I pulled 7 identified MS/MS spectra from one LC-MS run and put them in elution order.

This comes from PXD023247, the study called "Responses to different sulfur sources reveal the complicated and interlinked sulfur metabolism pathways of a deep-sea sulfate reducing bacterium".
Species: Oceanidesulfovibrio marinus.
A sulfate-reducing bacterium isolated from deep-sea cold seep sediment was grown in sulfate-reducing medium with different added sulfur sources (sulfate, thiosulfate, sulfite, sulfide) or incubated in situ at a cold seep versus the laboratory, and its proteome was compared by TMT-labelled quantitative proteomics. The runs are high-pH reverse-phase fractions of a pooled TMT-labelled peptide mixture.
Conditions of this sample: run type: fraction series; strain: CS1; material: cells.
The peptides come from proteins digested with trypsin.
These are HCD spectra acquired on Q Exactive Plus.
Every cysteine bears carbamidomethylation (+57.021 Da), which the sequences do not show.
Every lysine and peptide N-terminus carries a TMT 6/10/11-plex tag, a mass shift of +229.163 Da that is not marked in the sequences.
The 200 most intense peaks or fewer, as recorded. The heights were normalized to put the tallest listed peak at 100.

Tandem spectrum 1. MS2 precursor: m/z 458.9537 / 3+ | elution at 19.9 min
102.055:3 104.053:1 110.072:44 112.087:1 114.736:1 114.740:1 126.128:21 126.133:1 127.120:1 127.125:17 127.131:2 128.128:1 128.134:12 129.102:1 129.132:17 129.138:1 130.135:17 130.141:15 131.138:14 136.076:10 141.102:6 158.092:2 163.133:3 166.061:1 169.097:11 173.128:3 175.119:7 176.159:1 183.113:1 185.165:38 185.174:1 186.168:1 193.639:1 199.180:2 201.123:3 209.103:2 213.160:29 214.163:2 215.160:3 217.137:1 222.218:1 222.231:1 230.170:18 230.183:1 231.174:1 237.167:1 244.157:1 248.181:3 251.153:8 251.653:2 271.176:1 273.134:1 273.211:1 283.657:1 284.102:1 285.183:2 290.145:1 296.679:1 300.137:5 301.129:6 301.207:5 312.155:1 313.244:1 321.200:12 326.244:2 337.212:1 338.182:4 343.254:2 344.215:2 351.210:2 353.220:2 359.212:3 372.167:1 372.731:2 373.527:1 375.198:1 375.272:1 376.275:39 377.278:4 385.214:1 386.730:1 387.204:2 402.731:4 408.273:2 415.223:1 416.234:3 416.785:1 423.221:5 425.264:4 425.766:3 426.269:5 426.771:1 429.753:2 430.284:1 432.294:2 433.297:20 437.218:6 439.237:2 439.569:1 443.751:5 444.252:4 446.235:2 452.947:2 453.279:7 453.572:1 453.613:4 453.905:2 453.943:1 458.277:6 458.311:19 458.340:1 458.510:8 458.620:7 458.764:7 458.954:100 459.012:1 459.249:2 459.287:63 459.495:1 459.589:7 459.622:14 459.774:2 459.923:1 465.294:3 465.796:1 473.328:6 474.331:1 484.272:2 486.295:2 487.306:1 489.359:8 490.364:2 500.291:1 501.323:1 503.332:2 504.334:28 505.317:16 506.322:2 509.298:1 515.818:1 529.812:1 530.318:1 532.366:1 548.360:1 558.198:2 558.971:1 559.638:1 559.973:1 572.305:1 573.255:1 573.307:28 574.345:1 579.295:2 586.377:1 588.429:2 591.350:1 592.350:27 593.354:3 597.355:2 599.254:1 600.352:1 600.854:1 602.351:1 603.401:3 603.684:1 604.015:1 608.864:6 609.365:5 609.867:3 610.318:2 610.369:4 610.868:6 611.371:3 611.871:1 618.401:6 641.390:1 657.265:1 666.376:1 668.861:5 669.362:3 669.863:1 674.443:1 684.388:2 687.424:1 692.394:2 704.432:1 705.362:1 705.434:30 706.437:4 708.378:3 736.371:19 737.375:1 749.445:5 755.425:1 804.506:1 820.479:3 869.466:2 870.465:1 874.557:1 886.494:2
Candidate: RDISANIK
Estimated probability: 90%
Intensity explained: 39%
Cleavages seen: 6 of 7
Residues whose order the peaks leave open: I3-S4
Matched peaks:
112.087 → Imm-R-NH3
126.128 → reporter
126.133 → reporter
127.120 → reporter
127.125 → reporter
127.131 → reporter
128.128 → reporter
128.134 → reporter
129.132 → reporter
129.138 → reporter
130.135 → reporter
130.141 → reporter
131.138 → reporter
193.639 → b1++
230.170 → tag ion
231.174 → tag ion isotope
251.153 → b2++
251.653 → b2++ isotope
351.210 → b4++
376.275 → y1+
377.278 → y1+ isotope
386.730 → b5++
443.751 → b6++
444.252 → b6++ isotope
452.947 → precursor-H2O+++
453.279 → precursor-NH3+++
453.613 → precursor-NH3+++ isotope
458.954 → precursor+++
459.287 → precursor+++ isotope
459.622 → precursor+++ 2nd isotope
484.272 → b2-NH3+
489.359 → y2+
490.364 → y2+ isotope
500.291 → b7++
597.355 → b3-NH3+
603.401 → y3+
674.443 → y4+
684.388 → b4-NH3+
755.425 → b5-NH3+
869.466 → b6-NH3+
870.465 → b6-NH3+ isotope
874.557 → y6+
886.494 → b6+
Another precursor seems to contribute: LDDYHAGK, 3+, precursor 459.59. Ions: y2+ 433.297, b2+ 458.277, y3+ 504.334, b3+ 573.307, y4+ 641.390, b4+ 736.371

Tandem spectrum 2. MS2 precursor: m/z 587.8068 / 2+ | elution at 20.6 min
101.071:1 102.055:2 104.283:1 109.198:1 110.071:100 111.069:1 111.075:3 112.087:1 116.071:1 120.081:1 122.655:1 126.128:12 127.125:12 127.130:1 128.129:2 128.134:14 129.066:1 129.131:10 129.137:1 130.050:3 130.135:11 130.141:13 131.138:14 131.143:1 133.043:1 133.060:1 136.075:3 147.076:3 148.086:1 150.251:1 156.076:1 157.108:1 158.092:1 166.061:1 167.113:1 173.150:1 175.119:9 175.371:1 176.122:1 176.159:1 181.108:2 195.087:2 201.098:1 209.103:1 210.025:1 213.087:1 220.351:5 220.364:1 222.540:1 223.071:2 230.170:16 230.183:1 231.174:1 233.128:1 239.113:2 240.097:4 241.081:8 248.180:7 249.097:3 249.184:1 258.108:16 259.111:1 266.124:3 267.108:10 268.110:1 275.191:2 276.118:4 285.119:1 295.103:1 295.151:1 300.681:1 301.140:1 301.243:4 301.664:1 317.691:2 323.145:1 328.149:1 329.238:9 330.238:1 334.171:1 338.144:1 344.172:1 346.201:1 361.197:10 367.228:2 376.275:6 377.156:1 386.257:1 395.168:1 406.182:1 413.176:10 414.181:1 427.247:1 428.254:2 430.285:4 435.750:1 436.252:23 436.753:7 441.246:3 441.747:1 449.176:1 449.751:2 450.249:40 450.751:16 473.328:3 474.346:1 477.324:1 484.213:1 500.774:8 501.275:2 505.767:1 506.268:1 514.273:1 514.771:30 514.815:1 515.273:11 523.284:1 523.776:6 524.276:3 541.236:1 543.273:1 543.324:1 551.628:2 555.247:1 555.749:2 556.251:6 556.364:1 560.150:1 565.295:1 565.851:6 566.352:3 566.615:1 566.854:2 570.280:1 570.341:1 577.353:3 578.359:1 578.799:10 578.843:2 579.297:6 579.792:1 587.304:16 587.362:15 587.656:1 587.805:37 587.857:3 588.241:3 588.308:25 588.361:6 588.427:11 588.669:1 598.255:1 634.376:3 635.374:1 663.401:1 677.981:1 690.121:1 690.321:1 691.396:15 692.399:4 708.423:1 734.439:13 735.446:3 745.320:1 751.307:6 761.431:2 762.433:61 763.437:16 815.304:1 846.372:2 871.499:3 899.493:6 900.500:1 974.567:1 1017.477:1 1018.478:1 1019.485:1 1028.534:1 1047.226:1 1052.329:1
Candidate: VTFGGAHEQ
Estimated probability: 99%
Intensity explained: 69%
Cleavages seen: 8 of 8
Residues whose order the peaks leave open: none
Matched peaks:
101.071 → Imm-Q
102.055 → Imm-E
110.071 → Imm-H
111.075 → Imm-H isotope
120.081 → Imm-F
126.128 → reporter
127.125 → reporter
127.130 → reporter
128.129 → reporter
128.134 → reporter
129.066 → y1-H2O+
129.131 → reporter
129.137 → reporter
130.135 → reporter
130.141 → reporter
131.138 → reporter
131.143 → reporter
147.076 → y1+
181.108 → internal AH-CO
209.103 → internal AH
230.170 → tag ion
231.174 → tag ion isotope
239.113 → internal HE-CO
249.097 → internal HE-H2O
258.108 → y2-H2O+
259.111 → y2-H2O+ isotope
266.124 → internal GAH
267.108 → internal HE
268.110 → internal HE isotope
276.118 → y2+
301.243 → a1+
323.145 → internal GGAH
329.238 → b1+
330.238 → b1+ isotope
338.144 → internal AHE
395.168 → y3-H2O+
413.176 → y3+
414.181 → y3+ isotope
430.285 → b2+
441.246 → b7-H2O++
441.747 → b7-H2O++ isotope
450.249 → b7++
450.751 → b7++ isotope
484.213 → y4+
505.767 → b8-H2O++
506.268 → b8-H2O++ isotope
514.771 → b8++
515.273 → b8++ isotope
541.236 → y5+
577.353 → b3+
578.359 → b3+ isotope
578.799 → precursor-H2O++
579.297 → precursor-H2O++ isotope
587.805 → precursor++
588.308 → precursor++ isotope
598.255 → y6+
634.376 → b4+
635.374 → b4+ isotope
663.401 → a5+
691.396 → b5+
692.399 → b5+ isotope
734.439 → a6+
735.446 → a6+ isotope
745.320 → y7+
762.433 → b6+
763.437 → b6+ isotope
846.372 → y8+
871.499 → a7+
899.493 → b7+
900.500 → b7+ isotope
1028.534 → b8+

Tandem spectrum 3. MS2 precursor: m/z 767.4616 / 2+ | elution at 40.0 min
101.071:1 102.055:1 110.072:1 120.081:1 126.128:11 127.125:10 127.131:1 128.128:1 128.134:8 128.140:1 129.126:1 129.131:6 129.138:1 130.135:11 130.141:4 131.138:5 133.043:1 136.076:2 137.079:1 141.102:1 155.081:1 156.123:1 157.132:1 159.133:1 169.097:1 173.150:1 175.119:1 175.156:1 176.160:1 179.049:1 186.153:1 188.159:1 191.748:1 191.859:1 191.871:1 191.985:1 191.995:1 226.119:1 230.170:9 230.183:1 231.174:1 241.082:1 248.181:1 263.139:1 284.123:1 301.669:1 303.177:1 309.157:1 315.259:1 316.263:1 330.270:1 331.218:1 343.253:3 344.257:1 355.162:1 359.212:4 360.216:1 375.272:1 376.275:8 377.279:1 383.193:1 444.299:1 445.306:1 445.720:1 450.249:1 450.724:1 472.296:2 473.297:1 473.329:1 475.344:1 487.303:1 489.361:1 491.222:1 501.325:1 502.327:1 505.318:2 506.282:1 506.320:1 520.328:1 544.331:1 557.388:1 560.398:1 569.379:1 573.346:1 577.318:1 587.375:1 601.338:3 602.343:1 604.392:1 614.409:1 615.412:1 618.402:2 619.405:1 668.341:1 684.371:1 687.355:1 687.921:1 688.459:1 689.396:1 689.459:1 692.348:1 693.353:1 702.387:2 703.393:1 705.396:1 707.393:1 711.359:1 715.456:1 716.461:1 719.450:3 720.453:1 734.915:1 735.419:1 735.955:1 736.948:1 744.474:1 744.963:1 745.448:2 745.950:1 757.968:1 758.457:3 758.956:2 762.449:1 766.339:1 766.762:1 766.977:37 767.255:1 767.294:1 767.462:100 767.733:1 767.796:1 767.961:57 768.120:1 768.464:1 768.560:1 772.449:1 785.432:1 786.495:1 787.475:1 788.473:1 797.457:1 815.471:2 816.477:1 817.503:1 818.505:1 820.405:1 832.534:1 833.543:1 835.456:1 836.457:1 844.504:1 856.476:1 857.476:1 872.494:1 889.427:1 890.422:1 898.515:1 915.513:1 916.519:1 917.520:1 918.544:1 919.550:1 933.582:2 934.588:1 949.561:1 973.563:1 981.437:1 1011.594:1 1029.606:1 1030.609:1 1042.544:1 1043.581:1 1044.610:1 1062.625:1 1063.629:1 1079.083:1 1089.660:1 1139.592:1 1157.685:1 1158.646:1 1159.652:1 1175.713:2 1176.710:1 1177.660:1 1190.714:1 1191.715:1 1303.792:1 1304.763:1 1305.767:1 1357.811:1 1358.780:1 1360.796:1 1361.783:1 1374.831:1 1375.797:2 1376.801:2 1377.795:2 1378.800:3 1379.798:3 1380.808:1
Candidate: EIETLTLEK
Estimated probability: 99%
Intensity explained: 72%
Cleavages seen: 8 of 8
Residues whose order the peaks leave open: none
Matched peaks:
102.055 → Imm-E
126.128 → reporter
127.125 → reporter
127.131 → reporter
128.128 → reporter
128.134 → reporter
128.140 → reporter
129.126 → reporter
129.131 → reporter
129.138 → reporter
130.135 → reporter
130.141 → reporter
131.138 → reporter
230.170 → tag ion
231.174 → tag ion isotope
331.218 → a1+
359.212 → b1+
360.216 → b1+ isotope
376.275 → y1+
377.279 → y1+ isotope
444.299 → a2+
445.306 → a2+ isotope
472.296 → b2+
473.297 → b2+ isotope
487.303 → y2-H2O+
505.318 → y2+
506.320 → y2+ isotope
573.346 → a3+
601.338 → b3+
602.343 → b3+ isotope
618.402 → y3+
619.405 → y3+ isotope
684.371 → b4-H2O+
702.387 → b4+
703.393 → b4+ isotope
719.450 → y4+
720.453 → y4+ isotope
758.457 → precursor-H2O++
758.956 → precursor-H2O++ isotope
767.462 → precursor++
767.961 → precursor++ isotope
768.464 → precursor++ 2nd isotope
787.475 → a5+
788.473 → a5+ isotope
797.457 → b5-H2O+
815.471 → b5+
816.477 → b5+ isotope
832.534 → y5+
833.543 → y5+ isotope
898.515 → b6-H2O+
916.519 → b6+
917.520 → b6+ isotope
933.582 → y6+
934.588 → y6+ isotope
1011.594 → b7-H2O+
1029.606 → b7+
1030.609 → b7+ isotope
1044.610 → y7-H2O+
1062.625 → y7+
1063.629 → y7+ isotope
1158.646 → b8+
1159.652 → b8+ isotope
1175.713 → y8+
1176.710 → y8+ isotope
Another precursor seems to contribute: ITGLTEQALK, 2+, precursor 766.48. Ions: y2+ 489.361, b3+ 501.325, y3+ 560.398, b4+ 614.409, y4+ 688.459, b5+ 715.456, y5+ 817.503, y6+ 918.544

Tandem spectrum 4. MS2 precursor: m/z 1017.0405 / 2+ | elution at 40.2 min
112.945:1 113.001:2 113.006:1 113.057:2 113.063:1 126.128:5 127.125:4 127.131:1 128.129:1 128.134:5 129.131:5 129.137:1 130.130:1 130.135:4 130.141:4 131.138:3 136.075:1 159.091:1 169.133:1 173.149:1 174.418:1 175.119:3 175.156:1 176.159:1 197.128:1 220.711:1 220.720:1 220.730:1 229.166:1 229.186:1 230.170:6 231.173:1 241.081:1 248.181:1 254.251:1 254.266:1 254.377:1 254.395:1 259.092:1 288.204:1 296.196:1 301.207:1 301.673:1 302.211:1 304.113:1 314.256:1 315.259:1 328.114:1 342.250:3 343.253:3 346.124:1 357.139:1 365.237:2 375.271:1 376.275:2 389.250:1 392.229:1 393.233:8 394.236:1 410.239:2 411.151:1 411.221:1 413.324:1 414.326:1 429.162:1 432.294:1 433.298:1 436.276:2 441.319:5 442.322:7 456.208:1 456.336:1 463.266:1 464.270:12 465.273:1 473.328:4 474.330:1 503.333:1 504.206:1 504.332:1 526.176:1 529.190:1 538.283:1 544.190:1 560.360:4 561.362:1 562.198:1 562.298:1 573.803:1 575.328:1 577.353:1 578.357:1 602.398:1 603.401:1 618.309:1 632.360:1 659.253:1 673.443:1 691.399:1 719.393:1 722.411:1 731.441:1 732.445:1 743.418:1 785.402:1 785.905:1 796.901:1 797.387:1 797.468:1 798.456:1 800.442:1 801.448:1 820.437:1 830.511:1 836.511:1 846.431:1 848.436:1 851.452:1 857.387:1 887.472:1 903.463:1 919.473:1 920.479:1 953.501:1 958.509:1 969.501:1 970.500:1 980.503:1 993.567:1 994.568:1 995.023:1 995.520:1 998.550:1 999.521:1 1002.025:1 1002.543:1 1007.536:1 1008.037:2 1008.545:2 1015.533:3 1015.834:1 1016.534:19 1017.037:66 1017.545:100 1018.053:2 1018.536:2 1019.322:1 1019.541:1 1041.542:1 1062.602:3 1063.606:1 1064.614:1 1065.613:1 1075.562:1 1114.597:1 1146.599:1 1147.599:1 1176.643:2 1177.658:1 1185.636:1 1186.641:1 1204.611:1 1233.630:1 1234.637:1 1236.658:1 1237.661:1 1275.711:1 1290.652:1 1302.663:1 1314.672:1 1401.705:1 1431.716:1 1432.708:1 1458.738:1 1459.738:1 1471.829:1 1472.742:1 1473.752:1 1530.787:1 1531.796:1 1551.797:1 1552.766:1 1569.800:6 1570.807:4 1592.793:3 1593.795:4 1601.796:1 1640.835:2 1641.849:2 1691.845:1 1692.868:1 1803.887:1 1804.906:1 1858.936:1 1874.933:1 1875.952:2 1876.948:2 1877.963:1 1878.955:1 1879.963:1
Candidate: YAPASEAVGASGPAWTLR
Estimated probability: 99%
Intensity explained: 66%
Cleavages seen: 15 of 17
Residues whose order the peaks leave open: V8-G9, P13-A14
Matched peaks:
126.128 → reporter
127.125 → reporter
127.131 → reporter
128.129 → reporter
128.134 → reporter
129.131 → reporter
129.137 → reporter
130.130 → reporter
130.135 → reporter
130.141 → reporter
131.138 → reporter
136.075 → Imm-Y
159.091 → Imm-W
175.119 → y1+
230.170 → tag ion
231.173 → tag ion isotope
288.204 → y2+
365.237 → a1+
389.250 → y3+
393.233 → b1+
394.236 → b1+ isotope
436.276 → a2+
456.208 → internal PASEA
464.270 → b2+
465.273 → b2+ isotope
575.328 → y4+
632.360 → b4+
691.399 → a5+
719.393 → b5+
743.418 → y6+
785.402 → y16++
785.905 → y16++ isotope
800.442 → y7+
801.448 → y7+ isotope
820.437 → a6+
848.436 → b6+
887.472 → y8+
919.473 → b7+
920.479 → b7+ isotope
958.509 → y9+
1008.037 → precursor-H2O++
1008.545 → precursor-H2O++ isotope
1017.037 → precursor++
1017.545 → precursor++ isotope
1018.053 → precursor++ 2nd isotope
1075.562 → b9+
1114.597 → y11+
1146.599 → b10+
1147.599 → b10+ isotope
1185.636 → y12+
1186.641 → y12+ isotope
1233.630 → b11+
1234.637 → b11+ isotope
1290.652 → b12+
1314.672 → y13+
1401.705 → y14+
1458.738 → b14+
1459.738 → b14+ isotope
1472.742 → y15+
1473.752 → y15+ isotope
1551.797 → y16-H2O+
1552.766 → y16-NH3+
1569.800 → y16+
1570.807 → y16+ isotope
1640.835 → y17+
1641.849 → y17+ isotope
1858.936 → b17+

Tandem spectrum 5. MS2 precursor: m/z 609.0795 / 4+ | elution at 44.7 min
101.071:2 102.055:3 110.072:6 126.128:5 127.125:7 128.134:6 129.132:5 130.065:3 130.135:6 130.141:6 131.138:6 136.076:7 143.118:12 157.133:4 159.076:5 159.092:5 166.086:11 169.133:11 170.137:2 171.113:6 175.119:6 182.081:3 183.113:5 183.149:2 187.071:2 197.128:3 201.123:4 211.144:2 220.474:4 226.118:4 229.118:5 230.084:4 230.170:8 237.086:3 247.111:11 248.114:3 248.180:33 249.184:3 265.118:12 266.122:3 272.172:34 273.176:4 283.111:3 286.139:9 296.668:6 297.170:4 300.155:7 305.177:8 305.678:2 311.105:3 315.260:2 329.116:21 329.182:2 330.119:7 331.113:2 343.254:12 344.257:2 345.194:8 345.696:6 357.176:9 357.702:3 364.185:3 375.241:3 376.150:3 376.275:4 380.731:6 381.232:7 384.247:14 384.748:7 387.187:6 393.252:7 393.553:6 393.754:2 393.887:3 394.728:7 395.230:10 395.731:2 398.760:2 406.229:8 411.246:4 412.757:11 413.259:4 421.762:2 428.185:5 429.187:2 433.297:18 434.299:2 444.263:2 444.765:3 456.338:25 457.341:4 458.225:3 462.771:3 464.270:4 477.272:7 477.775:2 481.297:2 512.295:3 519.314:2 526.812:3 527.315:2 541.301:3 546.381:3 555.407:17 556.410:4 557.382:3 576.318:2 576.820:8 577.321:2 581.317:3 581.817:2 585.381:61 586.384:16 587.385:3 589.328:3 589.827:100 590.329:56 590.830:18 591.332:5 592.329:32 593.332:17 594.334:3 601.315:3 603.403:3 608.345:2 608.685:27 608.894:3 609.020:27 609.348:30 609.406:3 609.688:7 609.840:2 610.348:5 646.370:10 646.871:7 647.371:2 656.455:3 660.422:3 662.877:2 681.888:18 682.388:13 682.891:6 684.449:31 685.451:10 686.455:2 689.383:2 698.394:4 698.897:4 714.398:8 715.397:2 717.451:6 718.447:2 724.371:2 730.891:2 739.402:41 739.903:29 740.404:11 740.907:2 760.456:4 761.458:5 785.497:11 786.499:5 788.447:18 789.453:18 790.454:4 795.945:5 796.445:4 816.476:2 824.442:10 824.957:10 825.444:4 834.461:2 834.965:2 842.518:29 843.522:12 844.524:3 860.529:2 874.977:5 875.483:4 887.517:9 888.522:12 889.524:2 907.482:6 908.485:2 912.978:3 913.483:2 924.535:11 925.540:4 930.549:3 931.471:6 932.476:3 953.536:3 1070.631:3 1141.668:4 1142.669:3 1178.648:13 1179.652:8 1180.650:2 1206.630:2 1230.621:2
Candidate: IIVPYDLSHGAWQDPTHVR
Estimated probability: 90%
Intensity explained: 12%
Cleavages seen: 11 of 18
Residues whose order the peaks leave open: P4-D6, L7-G10, W12-Q13, H17-V18
Matched peaks:
101.071 → Imm-Q
110.072 → Imm-H
126.128 → reporter
127.125 → reporter
128.134 → reporter
129.132 → reporter
130.135 → reporter
130.141 → reporter
131.138 → reporter
136.076 → Imm-Y
159.092 → Imm-W
175.119 → y1+
230.170 → tag ion
305.177 → y5++
305.678 → y5++ isotope
315.260 → a1+
343.254 → b1+
344.257 → b1+ isotope
411.246 → y3+
456.338 → b2+
457.341 → b2+ isotope
512.295 → y4+
555.407 → b3+
556.410 → b3+ isotope
662.877 → b10++
689.383 → b11-H2O++
698.394 → b11++
698.897 → b11++ isotope
724.371 → y6+
912.978 → b14++
913.483 → b14++ isotope
930.549 → b6+
Another precursor seems to contribute: QNELPIIAGGGIGK, 3+, precursor 609.04. Ions: y1+ 376.275, y2+ 433.297, y3+ 546.381, b3+ 601.315, y4+ 603.403, y5+ 660.422, b4+ 714.398, b6+ 924.535

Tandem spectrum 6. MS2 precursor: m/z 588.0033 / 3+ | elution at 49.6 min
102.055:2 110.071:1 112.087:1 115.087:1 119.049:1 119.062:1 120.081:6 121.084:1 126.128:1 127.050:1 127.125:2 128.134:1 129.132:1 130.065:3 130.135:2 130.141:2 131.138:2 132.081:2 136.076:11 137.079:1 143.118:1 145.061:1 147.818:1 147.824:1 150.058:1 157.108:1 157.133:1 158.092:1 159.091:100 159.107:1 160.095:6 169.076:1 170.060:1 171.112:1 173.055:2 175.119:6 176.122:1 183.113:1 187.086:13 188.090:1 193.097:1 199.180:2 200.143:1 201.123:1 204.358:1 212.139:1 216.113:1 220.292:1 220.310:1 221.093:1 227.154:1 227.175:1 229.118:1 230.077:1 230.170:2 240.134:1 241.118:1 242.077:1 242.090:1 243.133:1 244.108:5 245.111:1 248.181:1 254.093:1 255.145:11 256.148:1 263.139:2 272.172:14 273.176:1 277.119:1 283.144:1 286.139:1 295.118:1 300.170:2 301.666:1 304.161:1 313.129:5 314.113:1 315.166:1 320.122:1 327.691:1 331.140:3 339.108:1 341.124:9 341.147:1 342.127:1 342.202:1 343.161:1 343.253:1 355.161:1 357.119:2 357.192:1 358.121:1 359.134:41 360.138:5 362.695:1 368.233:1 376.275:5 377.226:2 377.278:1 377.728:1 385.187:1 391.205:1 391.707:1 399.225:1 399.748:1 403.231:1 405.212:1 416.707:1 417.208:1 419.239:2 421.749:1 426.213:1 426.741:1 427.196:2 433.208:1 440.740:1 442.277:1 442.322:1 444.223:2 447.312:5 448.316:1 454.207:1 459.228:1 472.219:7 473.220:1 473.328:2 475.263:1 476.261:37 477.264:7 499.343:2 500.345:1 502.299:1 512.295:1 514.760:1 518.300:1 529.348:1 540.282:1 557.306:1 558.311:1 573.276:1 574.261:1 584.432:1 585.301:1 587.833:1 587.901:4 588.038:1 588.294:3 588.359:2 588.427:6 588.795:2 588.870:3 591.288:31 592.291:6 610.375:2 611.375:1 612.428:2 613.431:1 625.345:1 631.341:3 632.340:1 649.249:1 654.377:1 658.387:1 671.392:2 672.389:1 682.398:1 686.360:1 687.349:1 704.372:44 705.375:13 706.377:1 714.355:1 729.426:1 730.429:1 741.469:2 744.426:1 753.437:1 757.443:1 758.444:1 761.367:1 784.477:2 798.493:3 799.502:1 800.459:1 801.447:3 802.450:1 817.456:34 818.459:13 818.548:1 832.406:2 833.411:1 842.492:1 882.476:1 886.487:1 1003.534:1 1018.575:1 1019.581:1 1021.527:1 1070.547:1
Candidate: IVGLEGYGIEVVER
Estimated probability: 90%
Intensity explained: 10%
Cleavages seen: 13 of 13
Residues whose order the peaks leave open: none
Matched peaks:
102.055 → Imm-E
112.087 → Imm-R-NH3
126.128 → reporter
127.125 → reporter
128.134 → reporter
129.132 → reporter
130.135 → reporter
130.141 → reporter
131.138 → reporter
136.076 → Imm-Y
137.079 → Imm-Y isotope
157.108 → y1-H2O+
158.092 → y1-NH3+
175.119 → y1+
176.122 → y1+ isotope
230.170 → tag ion
304.161 → y2+
343.253 → b1+
403.231 → y3+
442.322 → b2+
499.343 → b3+
500.345 → b3+ isotope
502.299 → y4+
584.432 → a4+
612.428 → b4+
613.431 → b4+ isotope
631.341 → y5+
632.340 → y5+ isotope
741.469 → b5+
744.426 → y6+
798.493 → b6+
799.502 → b6+ isotope
801.447 → y7+
802.450 → y7+ isotope
1018.575 → b8+
1019.581 → b8+ isotope
1021.527 → y9+

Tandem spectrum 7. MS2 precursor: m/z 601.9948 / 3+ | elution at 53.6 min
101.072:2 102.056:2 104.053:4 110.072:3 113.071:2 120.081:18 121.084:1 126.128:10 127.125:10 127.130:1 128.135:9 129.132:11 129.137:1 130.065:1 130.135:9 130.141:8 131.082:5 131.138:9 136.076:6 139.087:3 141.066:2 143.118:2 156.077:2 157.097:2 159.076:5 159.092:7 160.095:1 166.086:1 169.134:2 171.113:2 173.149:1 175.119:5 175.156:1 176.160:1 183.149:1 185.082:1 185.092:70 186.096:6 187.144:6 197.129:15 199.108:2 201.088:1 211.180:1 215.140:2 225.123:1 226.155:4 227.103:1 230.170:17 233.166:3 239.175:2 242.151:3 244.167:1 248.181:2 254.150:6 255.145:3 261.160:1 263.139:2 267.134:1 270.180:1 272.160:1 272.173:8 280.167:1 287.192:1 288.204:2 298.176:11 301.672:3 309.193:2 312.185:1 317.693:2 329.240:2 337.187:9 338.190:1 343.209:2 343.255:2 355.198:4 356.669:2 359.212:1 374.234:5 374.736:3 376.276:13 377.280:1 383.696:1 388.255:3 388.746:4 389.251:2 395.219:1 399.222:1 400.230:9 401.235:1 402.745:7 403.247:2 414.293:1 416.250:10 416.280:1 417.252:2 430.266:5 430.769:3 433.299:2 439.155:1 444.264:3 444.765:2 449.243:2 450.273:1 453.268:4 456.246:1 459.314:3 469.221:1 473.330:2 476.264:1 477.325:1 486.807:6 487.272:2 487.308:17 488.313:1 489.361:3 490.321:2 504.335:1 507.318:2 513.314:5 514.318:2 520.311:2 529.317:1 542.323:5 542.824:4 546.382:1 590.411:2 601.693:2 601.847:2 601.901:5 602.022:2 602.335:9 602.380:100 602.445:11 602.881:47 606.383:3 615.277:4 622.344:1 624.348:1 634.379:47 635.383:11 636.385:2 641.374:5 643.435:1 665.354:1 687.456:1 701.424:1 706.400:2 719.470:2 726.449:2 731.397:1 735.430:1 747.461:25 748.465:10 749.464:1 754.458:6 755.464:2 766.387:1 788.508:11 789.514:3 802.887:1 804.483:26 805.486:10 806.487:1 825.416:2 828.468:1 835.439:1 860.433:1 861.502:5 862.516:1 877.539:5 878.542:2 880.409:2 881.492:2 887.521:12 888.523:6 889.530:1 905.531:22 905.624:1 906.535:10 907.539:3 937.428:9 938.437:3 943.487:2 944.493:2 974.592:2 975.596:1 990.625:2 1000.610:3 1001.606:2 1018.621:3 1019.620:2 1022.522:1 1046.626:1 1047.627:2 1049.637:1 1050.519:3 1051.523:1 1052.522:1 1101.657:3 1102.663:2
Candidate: GAEFMDGILQIGAPR
Estimated probability: 90%
Intensity explained: 18%
Cleavages seen: 11 of 14
Residues whose order the peaks leave open: A2-E3, F4-D6
Matched peaks:
101.072 → Imm-Q
102.056 → Imm-E
104.053 → Imm-M
120.081 → Imm-F
121.084 → Imm-F isotope
126.128 → reporter
127.125 → reporter
127.130 → reporter
128.135 → reporter
129.132 → reporter
129.137 → reporter
130.135 → reporter
130.141 → reporter
131.138 → reporter
175.119 → y1+
230.170 → tag ion
255.145 → y2-NH3+
272.173 → y2+
287.192 → b1+
343.209 → y3+
400.230 → y4+
401.235 → y4+ isotope
487.272 → b3+
513.314 → y5+
514.318 → y5+ isotope
624.348 → y6-NH3+
641.374 → y6+
754.458 → y7+
755.464 → y7+ isotope
880.409 → b6+
937.428 → b7+
938.437 → b7+ isotope
1022.522 → a8+
1050.519 → b8+
1051.523 → b8+ isotope
1052.522 → b8+ 2nd isotope